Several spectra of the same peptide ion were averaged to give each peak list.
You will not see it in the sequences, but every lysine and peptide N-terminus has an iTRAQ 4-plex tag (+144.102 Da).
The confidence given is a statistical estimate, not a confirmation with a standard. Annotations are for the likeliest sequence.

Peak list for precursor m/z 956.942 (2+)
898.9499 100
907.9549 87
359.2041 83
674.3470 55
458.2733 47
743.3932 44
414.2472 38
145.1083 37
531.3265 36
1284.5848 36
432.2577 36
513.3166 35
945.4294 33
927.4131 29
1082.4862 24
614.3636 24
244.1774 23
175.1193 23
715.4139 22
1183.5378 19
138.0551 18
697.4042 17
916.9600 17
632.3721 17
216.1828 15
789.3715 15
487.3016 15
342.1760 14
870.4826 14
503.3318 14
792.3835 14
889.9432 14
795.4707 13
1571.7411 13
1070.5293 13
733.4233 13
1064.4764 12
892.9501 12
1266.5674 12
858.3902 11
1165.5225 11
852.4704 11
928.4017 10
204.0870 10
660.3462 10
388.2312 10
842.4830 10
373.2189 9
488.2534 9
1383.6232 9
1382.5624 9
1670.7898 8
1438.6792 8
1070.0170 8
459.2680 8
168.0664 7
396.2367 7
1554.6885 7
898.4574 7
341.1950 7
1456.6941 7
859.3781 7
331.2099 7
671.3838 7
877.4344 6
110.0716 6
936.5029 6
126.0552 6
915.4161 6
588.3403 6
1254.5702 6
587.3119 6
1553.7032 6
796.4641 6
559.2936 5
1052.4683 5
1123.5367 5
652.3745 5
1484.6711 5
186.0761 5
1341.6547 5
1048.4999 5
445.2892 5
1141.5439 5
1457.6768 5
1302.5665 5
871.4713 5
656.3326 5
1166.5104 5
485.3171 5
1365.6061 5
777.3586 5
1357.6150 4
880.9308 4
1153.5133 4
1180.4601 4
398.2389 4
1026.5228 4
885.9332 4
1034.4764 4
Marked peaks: y1 +R (175.1193); y3 +PS (359.2041); y4 +V (458.2733); y5 +E (587.3119); y6 +S (674.3470); y7 +D (789.3715); y10 +HSS[+79.9663] (1180.4601); y12 +TT (1382.5624); b1 +V (244.1774); b2 +S (331.2099); b3 +T (432.2577); b4 +V (531.3265); b5 +T (632.3721); b6 +T (733.4233); b7 +H (870.4826); b13 (1554.6885); y3-H2O (341.1950); y3-NH3 (342.1760); y6-H2O (656.3326); y8-H3PO4 (858.3902); y9-H3PO4 (945.4294); y10-H3PO4 (1082.4862); y11-H3PO4 (1183.5378); y12-H3PO4 (1284.5848); y15-H3PO4 (1571.7411); b3-H2O (414.2472); b4-H2O (513.3166); b5-H2O (614.3636); b6-H2O (715.4139); b7-H2O (852.4704); b9-H3PO4 (1026.5228); b13-H3PO4 (1456.6941); a1 (216.1828); a4 (503.3318); a7 (842.4830); parent-H3PO4++ (907.9549); imm(H) (110.0716); cleaved tag (145.1083); b7 M+1 (871.4713); b13-H3PO4 M+1 (1457.6768)
Matches:
- VSTVTTHSS[+79.9663]DSEVPSR (highly likely)
- VSTVTTHS[+79.9663]SDSEVPSR (less likely)
The peaks do not settle the modification site.
Residues whose order the peaks leave open: S8-S9, P14-S15

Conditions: The biological source of the sample is Mus musculus. Fragment ions were generated by HCD.